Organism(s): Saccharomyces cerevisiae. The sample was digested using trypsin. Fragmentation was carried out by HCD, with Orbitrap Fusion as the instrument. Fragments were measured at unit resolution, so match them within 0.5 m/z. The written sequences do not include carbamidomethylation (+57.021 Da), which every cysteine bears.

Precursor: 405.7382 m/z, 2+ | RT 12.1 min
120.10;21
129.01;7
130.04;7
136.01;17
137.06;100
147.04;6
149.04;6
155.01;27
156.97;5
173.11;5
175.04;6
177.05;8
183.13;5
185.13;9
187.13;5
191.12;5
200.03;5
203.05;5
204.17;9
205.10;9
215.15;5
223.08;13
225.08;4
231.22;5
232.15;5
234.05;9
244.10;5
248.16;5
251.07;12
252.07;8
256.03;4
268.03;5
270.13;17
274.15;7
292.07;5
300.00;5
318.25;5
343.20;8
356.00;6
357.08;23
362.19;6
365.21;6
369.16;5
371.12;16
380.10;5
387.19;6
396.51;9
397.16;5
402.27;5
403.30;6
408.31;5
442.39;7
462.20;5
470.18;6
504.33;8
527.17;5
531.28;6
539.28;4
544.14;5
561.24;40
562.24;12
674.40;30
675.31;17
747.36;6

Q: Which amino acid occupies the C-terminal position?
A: K (lysine).

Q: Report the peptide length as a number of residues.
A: 7 residues long.

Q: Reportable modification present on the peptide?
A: Modified: yes (a heavy SILAC label on K1 and a heavy SILAC label on K7).

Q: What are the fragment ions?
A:
155.01 → y1
270.13 → y2
357.08 → y3
504.33 → y4
561.24 → y5
674.40 → y6
137.06 → y1-H2O
232.15 → b2-H2O
396.51 → precursor-H2O++
120.10 → imm(F)
562.24 → y5 13C
675.31 → y6 13C

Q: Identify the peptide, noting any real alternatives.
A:
- K[Label:13C(6)15N(2)]LGFSDK[Label:13C(6)15N(2)]	firm, 99%

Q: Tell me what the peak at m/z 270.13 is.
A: m/z 270.13 is assigned as y2, that is, the last 2 residues (DK), charge 1+.